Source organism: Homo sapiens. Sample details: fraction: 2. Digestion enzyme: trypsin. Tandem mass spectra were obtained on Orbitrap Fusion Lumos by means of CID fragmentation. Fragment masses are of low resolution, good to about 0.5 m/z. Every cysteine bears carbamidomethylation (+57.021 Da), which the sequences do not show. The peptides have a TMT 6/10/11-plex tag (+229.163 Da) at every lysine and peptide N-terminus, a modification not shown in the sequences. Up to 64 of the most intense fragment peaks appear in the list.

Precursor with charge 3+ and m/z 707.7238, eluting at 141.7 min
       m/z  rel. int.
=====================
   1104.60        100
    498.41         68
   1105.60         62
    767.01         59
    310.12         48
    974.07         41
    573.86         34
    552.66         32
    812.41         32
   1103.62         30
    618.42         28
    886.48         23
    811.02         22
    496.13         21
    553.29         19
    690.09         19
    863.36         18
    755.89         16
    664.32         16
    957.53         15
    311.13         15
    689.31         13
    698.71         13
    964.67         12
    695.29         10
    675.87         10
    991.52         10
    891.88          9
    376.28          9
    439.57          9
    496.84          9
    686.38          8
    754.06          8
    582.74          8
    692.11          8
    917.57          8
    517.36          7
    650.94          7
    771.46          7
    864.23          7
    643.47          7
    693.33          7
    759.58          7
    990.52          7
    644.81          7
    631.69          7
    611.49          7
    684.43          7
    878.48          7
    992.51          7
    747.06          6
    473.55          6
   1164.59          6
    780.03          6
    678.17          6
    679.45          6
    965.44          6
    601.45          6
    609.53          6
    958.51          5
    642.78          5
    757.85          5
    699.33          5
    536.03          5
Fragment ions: y4 498.41; y9++ 536.03; b9-H2O++ 573.86; b9++ 582.74; b10-H2O++ 609.53; y5 611.49; b10++ 618.42; b11++ 675.87; b5-NH3 699.33; b12-H2O++ 747.06; b12++ 755.89; y6 771.46; b13++ 812.41; y7 886.48; b15++ 917.57; y8 957.53; y8 isotope 958.51; b7 964.67; b16++ 974.07; b9 1164.59
ID: TLTGNTFSLADCIPLLR (90%)
PTMs: only the fixed ones | Formula: C91[13C]4H158N23[15N]O28S | Organism: Homo sapiens